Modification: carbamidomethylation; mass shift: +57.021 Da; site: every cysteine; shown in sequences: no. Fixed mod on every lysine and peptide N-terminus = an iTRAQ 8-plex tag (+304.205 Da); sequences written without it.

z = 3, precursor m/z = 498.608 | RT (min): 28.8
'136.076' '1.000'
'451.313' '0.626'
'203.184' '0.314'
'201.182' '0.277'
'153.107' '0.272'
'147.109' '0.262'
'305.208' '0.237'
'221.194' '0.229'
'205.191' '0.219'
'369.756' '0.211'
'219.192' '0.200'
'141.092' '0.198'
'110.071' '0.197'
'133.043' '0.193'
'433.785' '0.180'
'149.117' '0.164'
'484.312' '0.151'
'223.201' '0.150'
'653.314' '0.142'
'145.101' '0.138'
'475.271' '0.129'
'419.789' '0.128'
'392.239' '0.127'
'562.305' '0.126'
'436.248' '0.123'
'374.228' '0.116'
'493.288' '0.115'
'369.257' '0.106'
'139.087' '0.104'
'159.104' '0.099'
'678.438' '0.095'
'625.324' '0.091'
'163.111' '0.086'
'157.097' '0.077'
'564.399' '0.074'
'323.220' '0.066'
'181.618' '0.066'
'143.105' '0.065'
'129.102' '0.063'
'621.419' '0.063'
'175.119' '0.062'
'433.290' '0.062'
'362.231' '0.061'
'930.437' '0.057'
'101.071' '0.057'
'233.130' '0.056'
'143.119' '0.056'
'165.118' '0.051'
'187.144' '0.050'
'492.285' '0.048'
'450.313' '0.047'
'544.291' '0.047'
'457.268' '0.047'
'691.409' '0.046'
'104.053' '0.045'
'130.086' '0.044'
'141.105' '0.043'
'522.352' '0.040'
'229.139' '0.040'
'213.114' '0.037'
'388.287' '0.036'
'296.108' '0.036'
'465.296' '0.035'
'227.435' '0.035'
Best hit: STCYGGIK, probability 90%
Modified residues: only the fixed ones
Molecular formula: C51[13C]14H108N16[15N]2O19S
Explained intensity: 35%
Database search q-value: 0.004
Stretches of unproven order: none
Peak identities: y1 (451.313), y2 (564.399), y3 (621.419), y4 (678.438), b1 (392.239), b2 (493.288), b3 (653.314), b6 (930.437), b2-H2O (475.271), a2 (465.296), a3 (625.324), C(cam) immonium (133.043), Y immonium (136.076), whole tag (305.208)

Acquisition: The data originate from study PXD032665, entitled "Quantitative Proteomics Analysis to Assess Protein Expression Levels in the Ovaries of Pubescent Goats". The sample material stems from Capra hircus. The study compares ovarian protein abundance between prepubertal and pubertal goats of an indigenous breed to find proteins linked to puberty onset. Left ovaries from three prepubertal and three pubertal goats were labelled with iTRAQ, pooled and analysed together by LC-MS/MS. Conditions of this sample: strain: Anhui white goat; material: ovary; itraq mix: prepubertal and pubertal ovaries. Protease: trypsin. The mass spectrometer used for acquisition was Q Exactive HF.